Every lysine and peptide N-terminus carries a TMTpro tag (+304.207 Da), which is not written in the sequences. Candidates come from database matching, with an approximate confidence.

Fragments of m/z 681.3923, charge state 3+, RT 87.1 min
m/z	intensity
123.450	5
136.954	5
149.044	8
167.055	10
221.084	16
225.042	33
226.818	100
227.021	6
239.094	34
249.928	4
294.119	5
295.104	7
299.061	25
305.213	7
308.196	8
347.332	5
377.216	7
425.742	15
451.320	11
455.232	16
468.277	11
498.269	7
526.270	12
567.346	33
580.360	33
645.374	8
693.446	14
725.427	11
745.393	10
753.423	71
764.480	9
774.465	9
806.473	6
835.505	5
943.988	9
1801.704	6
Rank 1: YVWPPLM[+15.9949]AAIEK (confidence 99%)
Elemental formula: C85[13C]14H154N16[15N]4O23S | Calculated mass: 2041.1568 Da | Precursor mass error: -0.8 ppm | Backbone bonds with an ion: 7 of 11 | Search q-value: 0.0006 | Neutral mass: 2041.155 Da
Identified fragments:
123.450	5	unknown
136.954	5	unknown
149.044	8	unknown
167.055	10	unknown
221.084	16	unknown
225.042	33	unknown
226.818	100	unknown
227.021	6	unknown
239.094	34	unknown
249.928	4	unknown
294.119	5	unknown
295.104	7	unknown
299.061	25	unknown
305.213	7	tag ion
308.196	8	internal PPL
347.332	5	unknown
377.216	7	unknown
425.742	15	unknown
451.320	11	y1
455.232	16	internal PPLM[+15.9949]
468.277	11	b1
498.269	7	unknown
526.270	12	internal PPLM[+15.9949]A
567.346	33	b2
580.360	33	y2
645.374	8	y9(2+)
693.446	14	y3
725.427	11	a3
745.393	10	unknown
753.423	71	b3
764.480	9	y4
774.465	9	unknown
806.473	6	unknown
835.505	5	unknown
943.988	9	unknown
1801.704	6	unknown

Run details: Digestion: trypsin. Spectrometer: Orbitrap Fusion Lumos.